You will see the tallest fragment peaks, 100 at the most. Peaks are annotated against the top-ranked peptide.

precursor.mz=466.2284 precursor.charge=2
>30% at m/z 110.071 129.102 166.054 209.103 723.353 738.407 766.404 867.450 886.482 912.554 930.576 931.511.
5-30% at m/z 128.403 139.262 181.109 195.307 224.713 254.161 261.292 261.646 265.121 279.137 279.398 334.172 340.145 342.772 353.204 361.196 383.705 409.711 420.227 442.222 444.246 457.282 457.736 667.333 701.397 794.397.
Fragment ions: 166.054 -> y1 +M(ox), 265.121 -> y2 +V, 723.353 -> y6, 794.397 -> y7 +A, 209.103 -> b2 +HA, 340.145 -> b3 +M, 667.333 -> b6 +KQA, 334.172 -> b6++, 766.404 -> b7 +V, 383.705 -> b7++, 181.109 -> a2, 738.407 -> a7, 110.071 -> imm H
Match: HAMKQAVM(ox) (prob. 99%)
PTMs: oxidation on M8; Formula: C38H66N12O11S2; Monoisotopic mass: 930.4415 Da; Error: +0.8 ppm; Share of listed intensity explained: 46%; Source protein: Prefoldin subunit 5 (PFDN5, Q99471); Organism: Homo sapiens; Precursor neutral mass: 930.442 Da; Order not fixed by the main ion series: K4-A6

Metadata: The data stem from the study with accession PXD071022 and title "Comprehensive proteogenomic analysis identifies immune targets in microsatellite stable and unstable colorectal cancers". Sample from Homo sapiens. The sample: material: primary tumor tissue (colon); clinical group: colorectal adenocarcinoma; extract: HLA class I peptides (W6/32 immunoprecipitation). The spectra come from peptides that were not subjected to protease digestion. Recorded on Orbitrap Ascend.